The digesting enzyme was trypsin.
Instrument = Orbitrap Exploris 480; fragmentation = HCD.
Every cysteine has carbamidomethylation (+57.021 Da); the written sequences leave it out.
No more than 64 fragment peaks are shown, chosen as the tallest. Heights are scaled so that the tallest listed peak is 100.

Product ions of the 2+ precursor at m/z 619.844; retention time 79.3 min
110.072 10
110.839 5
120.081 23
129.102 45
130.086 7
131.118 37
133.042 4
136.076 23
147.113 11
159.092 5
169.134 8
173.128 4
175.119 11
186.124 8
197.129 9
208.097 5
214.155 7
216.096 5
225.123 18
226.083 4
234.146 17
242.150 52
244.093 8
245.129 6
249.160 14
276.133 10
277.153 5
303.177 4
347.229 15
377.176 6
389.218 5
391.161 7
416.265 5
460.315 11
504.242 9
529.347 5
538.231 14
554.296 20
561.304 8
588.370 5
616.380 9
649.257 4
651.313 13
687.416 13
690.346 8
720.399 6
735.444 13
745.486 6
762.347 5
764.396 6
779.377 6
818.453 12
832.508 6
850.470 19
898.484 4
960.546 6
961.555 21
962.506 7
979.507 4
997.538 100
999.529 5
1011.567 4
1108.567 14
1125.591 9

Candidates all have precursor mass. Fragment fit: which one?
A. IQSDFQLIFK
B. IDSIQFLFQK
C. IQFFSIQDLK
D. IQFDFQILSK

Candidate D.

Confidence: 99%
Assignments: 997.54: y8, 242.15: b2, 129.10: y1-H2O, 120.08: immonium F, 554.30: y9-H2O++, 850.47: y7, 225.12: b2-NH3, 234.15: y2, 347.23: y3, 1108.57: y9-NH3, 538.23: int QFDF, 735.44: y6, 651.31: b5, 460.32: y4, 147.11: y1, 276.13: int QF, 504.24: b4, 1125.59: y9, 214.16: a2, 130.09: y1-NH3, 391.16: int QFD, 779.38: b6, 588.37: y5, 389.22: b3, 762.35: b6-NH3